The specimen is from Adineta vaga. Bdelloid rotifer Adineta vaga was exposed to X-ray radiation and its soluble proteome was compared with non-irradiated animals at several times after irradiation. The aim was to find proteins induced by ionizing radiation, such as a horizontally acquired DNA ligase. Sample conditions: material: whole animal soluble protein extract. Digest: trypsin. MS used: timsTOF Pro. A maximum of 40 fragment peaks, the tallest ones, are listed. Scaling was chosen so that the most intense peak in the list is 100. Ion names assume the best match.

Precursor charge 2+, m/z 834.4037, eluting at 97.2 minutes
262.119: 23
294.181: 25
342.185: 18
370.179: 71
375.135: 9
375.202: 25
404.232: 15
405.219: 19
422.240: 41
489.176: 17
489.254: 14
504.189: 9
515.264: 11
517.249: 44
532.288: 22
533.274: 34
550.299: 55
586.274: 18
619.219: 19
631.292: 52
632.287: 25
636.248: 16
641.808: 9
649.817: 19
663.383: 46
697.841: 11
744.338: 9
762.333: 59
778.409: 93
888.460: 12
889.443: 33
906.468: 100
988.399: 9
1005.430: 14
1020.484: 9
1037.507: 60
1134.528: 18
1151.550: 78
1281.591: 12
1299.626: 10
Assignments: y(2)+ +FK (294.181); y(3)+ +Q (422.240); y(4)+ +Q (550.299); y(5)+ +I (663.383); y(6)+ +D (778.409); y(7)+ +Q (906.468); y(8)+ +M (1037.507); y(9)+ +N (1151.550); y(10)++ +F (649.817); b(3)+ +C[+39.9949]LL (370.179); b(4)+ +F (517.249); b(5)+ +N (631.292); b(6)+ +M (762.333); y(3)-H2O+ (404.232); y(4)-H2O+ (532.288); y(4)-NH3+ (533.274); y(7)-H2O+ (888.460); y(7)-NH3+ (889.443); y(8)-NH3+ (1020.484); y(9)-NH3+ (1134.528); y(10)-NH3+ (1281.591); y(11)-NH3++ (697.841); b(8)-NH3+ (988.399); a(3)+ (342.185); a(4)+ (489.254); int. FN (262.119); int. MQD (375.135); int. LFN (375.202); int. NMQD (489.176)
Best candidate: C[+39.9949]LLFNMQDIQQFK, probability 70%